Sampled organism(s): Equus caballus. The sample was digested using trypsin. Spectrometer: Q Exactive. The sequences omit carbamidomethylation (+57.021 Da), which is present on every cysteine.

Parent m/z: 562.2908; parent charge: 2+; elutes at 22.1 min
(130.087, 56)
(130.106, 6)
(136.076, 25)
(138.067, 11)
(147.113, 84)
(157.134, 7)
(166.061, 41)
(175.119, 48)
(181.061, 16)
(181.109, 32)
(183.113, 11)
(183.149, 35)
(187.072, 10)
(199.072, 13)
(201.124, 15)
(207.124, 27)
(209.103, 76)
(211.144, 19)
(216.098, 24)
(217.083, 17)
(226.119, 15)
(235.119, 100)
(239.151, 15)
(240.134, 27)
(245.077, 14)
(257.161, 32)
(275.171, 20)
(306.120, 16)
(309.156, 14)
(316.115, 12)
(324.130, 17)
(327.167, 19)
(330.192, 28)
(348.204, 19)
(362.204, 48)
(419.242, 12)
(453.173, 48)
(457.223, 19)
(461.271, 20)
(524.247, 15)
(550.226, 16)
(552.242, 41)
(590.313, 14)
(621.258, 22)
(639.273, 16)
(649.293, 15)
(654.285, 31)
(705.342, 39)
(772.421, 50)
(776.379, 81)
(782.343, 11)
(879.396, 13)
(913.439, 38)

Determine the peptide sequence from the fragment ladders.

Neutral mass 1122.567 Da (precursor m/z 562.2908, 2+).

We read the y series from the C-terminus, starting from water plus a proton (19.018):
y1 147.113: +128.095 = K
y2 275.171: +128.058 = Q
y3 362.204: +87.033 = S
y4 461.271: +99.067 = V
y5 590.313: +129.042 = E
y6 705.342: +115.029 = D
y7 776.379: +71.037 = A
y8 913.439: +137.060 = H
Beyond the last y ion, up to the whole peptide (MH+): 210.14 = a gap that may be L/I + P (this step gives no order)

With a proton (1.007) as the starting point, the b ladder from the N-terminus reads:
b2 211.144: +210.137 = a gap that may be L/I + P (this step gives no order)
b3 348.204: +137.060 = H
b4 419.242: +71.038 = A

Combined: [210.137 Da]HADEVSQK. These steps give only the mass of each gap.

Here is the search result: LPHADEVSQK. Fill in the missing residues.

LP accounts for the 210.137 gap (calc. 210.137).
Whole peptide: calculated 1122.567 Da, measured 1122.567.

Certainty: very high, 99%
Ion assignments: 130.09 [y1-NH3] | 147.11 [y1] | 183.15 [a2] | 211.14 [b2] | 257.16 [y2-H2O] | 275.17 [y2] | 316.12 [ADE internal] | 324.13 [HAD internal] | 330.19 [b3-H2O] | 348.20 [b3] | 362.20 [y3] | 419.24 [b4] | 453.17 [HADE internal] | 457.22 [y8 2+] | 461.27 [y4] | 550.23 [PHADE internal] | 590.31 [y5] | 649.29 [PHADEV internal] | 705.34 [y6] | 776.38 [y7] | 913.44 [y8]